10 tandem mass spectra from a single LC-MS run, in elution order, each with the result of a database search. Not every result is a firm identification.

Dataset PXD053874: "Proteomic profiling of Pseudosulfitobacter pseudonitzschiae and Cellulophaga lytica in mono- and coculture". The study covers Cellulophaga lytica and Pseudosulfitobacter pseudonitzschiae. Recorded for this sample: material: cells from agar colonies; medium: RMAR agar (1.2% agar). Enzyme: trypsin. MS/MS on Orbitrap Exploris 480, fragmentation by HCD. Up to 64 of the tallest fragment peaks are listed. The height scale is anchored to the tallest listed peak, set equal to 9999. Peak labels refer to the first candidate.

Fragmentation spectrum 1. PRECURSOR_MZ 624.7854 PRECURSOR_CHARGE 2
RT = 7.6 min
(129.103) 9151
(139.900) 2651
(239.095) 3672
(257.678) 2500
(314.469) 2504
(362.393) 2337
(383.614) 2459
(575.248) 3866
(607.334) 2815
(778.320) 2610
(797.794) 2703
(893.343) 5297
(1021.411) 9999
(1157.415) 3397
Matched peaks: 575.248 (y9++), 778.320 (y6), 893.343 (y7), 1021.411 (y8)
ID: VKQDC[+71.0371]NEEGR, 90%

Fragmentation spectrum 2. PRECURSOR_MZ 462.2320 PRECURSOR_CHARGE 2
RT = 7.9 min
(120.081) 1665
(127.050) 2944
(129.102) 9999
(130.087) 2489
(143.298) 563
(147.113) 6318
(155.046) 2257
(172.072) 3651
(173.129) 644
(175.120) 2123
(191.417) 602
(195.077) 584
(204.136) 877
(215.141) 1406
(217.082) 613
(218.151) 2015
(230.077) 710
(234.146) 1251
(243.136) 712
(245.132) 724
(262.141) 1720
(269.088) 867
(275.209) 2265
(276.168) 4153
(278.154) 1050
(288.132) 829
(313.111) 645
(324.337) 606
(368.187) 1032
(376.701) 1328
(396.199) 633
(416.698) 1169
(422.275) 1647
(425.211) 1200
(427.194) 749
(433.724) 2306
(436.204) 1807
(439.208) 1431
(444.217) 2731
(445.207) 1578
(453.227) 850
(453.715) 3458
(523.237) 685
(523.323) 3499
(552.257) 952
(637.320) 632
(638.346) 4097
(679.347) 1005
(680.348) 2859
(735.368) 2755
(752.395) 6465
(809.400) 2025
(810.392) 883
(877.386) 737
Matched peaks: 120.081 (imm F), 129.102 (y1-H2O), 130.087 (y1-NH3), 147.113 (y1), 155.046 (b2-NH3), 172.072 (b2), 217.082 (internal DT), 230.077 (internal ND), 269.088 (b3-NH3), 275.209 (y2), 368.187 (y6-NH3++), 376.701 (y6++), 422.275 (y3), 425.211 (y7-NH3++), 433.724 (y7++), 453.227 (precursor-H2O++), 453.715 (precursor-NH3++), 523.323 (y4), 638.346 (y5), 735.368 (y6-NH3), 752.395 (y6)
ID: GNNDTFKK, 99%

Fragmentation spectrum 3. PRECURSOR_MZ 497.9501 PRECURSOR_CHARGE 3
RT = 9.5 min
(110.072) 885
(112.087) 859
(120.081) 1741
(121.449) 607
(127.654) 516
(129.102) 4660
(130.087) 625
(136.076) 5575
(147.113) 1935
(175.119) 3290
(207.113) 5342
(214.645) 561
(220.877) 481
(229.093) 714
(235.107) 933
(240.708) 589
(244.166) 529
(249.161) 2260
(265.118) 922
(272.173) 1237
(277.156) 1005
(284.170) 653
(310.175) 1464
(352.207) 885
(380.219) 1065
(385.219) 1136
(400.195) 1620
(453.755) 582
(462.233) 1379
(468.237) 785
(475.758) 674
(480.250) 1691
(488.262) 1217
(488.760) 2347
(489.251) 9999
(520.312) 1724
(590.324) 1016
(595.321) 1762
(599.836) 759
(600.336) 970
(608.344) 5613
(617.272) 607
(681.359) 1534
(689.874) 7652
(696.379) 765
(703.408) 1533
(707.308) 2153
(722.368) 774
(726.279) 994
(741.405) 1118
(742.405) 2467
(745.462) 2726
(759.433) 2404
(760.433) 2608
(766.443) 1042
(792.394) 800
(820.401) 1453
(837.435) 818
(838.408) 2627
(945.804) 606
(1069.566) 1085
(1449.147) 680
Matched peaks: 129.102 (y1-H2O), 130.087 (y1-NH3), 136.076 (imm Y), 147.113 (y1), 249.161 (a2), 277.156 (b2), 310.175 (y2), 520.312 (y4), 599.836 (y10-NH3++), 600.336 (y10-NH3++ isotope), 608.344 (y10++), 681.359 (y11-NH3++), 689.874 (y11++), 745.462 (y6), 1069.566 (b9)
ID: IYNNNKPKPIYK, 98%
Probable second peptide in the scan: RQDGSYIR (2+), giving 175.119 (y1), 400.195 (b3), 595.321 (y5), 707.308 (b6), 838.408 (y7)

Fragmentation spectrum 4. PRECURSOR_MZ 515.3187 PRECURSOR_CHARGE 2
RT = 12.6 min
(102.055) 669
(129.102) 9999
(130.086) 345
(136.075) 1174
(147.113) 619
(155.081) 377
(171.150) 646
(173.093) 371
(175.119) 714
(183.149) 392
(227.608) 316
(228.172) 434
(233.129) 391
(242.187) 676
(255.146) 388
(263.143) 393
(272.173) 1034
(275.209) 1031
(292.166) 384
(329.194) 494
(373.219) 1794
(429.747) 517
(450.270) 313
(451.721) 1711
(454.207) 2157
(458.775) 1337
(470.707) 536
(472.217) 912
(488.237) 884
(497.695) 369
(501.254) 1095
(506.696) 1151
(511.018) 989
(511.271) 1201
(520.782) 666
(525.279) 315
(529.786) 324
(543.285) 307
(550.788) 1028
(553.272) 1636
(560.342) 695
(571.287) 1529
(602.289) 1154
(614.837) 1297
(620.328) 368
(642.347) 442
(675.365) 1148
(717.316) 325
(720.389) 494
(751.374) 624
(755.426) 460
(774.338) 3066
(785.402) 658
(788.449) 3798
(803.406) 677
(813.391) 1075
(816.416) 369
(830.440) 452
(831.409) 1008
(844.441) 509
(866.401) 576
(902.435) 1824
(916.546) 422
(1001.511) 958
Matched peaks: 129.102 (y1-H2O), 130.086 (y1-NH3), 147.113 (y1), 242.187 (b2), 275.209 (y2), 450.270 (y8-NH3++), 458.775 (y8++), 560.342 (y5), 675.365 (y6), 755.426 (b7), 788.449 (y7), 916.546 (y8)
ID: IKIDGIDKK, 90%

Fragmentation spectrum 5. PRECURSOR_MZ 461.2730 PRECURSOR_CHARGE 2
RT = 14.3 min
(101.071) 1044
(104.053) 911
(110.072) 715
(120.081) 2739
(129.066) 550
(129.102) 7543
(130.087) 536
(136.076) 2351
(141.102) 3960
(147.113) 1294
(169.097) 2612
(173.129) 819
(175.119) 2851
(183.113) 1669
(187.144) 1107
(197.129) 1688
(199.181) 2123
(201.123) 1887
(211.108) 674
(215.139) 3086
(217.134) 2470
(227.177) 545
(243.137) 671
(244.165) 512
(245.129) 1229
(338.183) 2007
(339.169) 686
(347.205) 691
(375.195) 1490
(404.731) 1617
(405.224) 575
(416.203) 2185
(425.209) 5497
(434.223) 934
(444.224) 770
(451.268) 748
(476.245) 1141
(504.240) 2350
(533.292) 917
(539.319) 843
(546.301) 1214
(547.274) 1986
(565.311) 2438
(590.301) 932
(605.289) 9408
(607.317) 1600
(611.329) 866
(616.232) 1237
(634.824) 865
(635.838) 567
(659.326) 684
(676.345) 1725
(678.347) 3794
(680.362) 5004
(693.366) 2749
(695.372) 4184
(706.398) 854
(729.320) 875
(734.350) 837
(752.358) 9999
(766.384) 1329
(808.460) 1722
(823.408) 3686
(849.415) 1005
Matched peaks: 120.081 (imm F), 129.102 (y1-H2O), 130.087 (y1-NH3), 147.113 (y1), 404.731 (y7++), 434.223 (y4), 533.292 (y5), 680.362 (y6), 808.460 (y7)
ID: IKFVATDK, 85%

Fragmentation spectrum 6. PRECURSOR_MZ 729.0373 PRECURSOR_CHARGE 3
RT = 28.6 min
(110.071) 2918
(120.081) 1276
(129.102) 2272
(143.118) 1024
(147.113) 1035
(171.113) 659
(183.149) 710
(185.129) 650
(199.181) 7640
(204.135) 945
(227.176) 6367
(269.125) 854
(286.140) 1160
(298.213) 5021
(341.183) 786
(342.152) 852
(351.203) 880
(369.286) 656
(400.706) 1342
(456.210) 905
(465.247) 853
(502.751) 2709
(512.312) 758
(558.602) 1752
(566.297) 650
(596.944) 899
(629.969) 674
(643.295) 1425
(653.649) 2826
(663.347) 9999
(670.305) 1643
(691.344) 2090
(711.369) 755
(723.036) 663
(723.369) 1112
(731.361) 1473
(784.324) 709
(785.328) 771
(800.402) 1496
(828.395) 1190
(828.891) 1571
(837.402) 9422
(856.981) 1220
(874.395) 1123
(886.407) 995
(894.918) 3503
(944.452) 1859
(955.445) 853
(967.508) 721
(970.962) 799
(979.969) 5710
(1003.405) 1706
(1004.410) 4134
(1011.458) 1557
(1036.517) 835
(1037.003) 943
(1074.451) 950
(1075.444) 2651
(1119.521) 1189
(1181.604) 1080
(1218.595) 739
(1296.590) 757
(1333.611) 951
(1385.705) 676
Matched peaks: 129.102 (y1-H2O), 147.113 (y1), 199.181 (a2), 227.176 (b2), 653.649 (y17+++), 691.344 (y12++), 723.036 (precursor-H2O+++), 723.369 (precursor-NH3+++), 970.962 (y17-H2O++), 979.969 (y17++), 1036.517 (y18++), 1181.604 (y10)
ID: ILGPYLM(+15.99)EAMVM(+15.99)LEEGKTK, 25%; ILGPYLM(+15.99)EAM(+15.99)VMLEEGKTK, 5%

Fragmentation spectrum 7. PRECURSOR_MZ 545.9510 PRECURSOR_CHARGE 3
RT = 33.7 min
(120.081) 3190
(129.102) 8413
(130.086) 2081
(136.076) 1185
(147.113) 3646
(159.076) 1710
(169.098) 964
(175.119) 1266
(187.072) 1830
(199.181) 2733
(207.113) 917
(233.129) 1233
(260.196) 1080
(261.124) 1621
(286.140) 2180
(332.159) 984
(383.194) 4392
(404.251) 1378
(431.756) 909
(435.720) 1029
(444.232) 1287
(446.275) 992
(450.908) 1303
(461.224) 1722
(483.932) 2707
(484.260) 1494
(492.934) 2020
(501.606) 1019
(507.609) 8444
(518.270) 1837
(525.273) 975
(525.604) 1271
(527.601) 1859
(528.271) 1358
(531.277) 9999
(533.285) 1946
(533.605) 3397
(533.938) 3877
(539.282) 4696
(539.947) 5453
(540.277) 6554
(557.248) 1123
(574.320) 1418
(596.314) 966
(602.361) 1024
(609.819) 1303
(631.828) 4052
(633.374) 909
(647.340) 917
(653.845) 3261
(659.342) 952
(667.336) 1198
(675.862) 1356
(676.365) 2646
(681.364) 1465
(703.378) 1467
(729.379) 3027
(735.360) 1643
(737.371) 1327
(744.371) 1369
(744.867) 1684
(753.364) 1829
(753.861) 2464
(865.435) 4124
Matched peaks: -
ID: no reliable match

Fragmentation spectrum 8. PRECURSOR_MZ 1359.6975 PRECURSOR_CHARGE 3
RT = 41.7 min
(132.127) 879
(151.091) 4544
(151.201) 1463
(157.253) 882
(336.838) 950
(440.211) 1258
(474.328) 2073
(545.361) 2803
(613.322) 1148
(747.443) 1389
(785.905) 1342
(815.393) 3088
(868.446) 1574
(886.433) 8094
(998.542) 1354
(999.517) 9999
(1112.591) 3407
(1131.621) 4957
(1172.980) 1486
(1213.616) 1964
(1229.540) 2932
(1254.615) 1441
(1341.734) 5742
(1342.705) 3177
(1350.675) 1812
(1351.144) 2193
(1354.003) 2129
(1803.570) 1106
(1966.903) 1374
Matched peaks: -
ID: not identified

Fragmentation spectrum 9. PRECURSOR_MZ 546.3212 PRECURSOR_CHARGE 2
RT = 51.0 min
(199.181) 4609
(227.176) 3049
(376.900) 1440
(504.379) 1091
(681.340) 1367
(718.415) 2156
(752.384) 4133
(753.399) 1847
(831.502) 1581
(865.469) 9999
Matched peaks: -
ID: unassigned

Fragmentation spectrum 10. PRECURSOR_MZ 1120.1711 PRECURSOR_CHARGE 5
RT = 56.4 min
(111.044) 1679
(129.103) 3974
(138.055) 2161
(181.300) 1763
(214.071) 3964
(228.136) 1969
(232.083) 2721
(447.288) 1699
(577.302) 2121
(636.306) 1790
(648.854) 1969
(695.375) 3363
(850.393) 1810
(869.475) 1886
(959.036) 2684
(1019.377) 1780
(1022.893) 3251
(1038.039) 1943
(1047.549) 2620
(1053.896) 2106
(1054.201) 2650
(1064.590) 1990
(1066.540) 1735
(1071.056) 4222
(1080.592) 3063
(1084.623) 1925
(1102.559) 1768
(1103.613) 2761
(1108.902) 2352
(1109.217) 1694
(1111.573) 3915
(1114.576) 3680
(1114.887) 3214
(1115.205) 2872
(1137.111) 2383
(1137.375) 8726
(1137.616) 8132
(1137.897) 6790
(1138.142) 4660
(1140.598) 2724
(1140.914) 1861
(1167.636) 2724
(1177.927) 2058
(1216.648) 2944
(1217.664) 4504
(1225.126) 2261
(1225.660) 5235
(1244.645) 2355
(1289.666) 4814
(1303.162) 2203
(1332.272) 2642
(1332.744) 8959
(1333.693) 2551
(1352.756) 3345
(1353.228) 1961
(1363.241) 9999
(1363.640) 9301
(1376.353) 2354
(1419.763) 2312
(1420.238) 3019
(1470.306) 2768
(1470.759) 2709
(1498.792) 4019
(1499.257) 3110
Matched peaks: -
ID: none found